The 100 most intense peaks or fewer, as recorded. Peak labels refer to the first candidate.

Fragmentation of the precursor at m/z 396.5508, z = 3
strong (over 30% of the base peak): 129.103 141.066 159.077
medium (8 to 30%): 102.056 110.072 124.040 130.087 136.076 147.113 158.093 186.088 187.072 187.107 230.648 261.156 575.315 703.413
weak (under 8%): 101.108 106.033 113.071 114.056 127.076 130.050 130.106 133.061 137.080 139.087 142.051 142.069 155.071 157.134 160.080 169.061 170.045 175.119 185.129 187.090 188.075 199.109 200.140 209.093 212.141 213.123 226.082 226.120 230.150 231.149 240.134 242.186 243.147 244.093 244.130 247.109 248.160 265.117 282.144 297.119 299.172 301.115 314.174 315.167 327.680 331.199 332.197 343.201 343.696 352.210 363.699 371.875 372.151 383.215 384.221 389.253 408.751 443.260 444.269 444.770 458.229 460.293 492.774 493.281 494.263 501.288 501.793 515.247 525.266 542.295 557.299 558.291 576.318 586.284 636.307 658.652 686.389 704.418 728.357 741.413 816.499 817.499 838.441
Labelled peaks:
147.113 → y1
261.156 → y2
389.253 → y3
460.293 → y4
230.648 → y4²⁺
575.315 → y5
703.413 → y6
352.210 → y6²⁺
816.499 → y7
408.751 → y7²⁺
444.269 → y8²⁺
501.288 → y9²⁺
187.072 → b2
301.115 → b3
372.151 → b4
728.357 → b7
129.103 → y1-H2O
130.087 → y1-NH3
243.147 → y2-H2O
244.130 → y2-NH3
443.260 → y4-NH3
557.299 → y5-H2O
558.291 → y5-NH3
686.389 → y6-NH3
343.201 → y6-H2O²⁺
343.696 → y6-NH3²⁺
492.774 → y9-NH3²⁺
169.061 → b2-H2O
159.077 → a2
299.172 → internal NAL
315.167 → internal KDA
101.108 → imm K
102.056 → imm E
130.106 → y1-H2O iso1
160.080 → a2 iso1
188.075 → b2 iso1
231.149 → y4²⁺ iso1
444.770 → y8²⁺ iso1
493.281 → y9-NH3²⁺ iso1
501.793 → y9²⁺ iso1
576.318 → y5 iso1
704.418 → y6 iso1
817.499 → y7 iso1
Plausible peptides:
  GENALKDAKNK 0.99
Modifications: none | Mass error: -0.0 ppm | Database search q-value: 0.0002 | Observed mass: 1186.631 Da

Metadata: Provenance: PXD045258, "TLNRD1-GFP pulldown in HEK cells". Sampled organism(s): Homo sapiens. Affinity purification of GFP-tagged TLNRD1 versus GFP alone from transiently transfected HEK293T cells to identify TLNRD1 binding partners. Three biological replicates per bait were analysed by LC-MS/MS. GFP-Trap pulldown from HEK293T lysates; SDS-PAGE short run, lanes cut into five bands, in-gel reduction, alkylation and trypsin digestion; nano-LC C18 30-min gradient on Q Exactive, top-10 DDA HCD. Experimental condition: strain: HEK293T; material: cell lysate; genotype: transient expression of GFP; treatment: GFP bait (control); medium: DMEM with 10% fetal bovine serum; extract: GFP-Trap pulldown. Digest: trypsin. The instrument was Orbitrap Fusion Lumos, and the fragmentation method was HCD.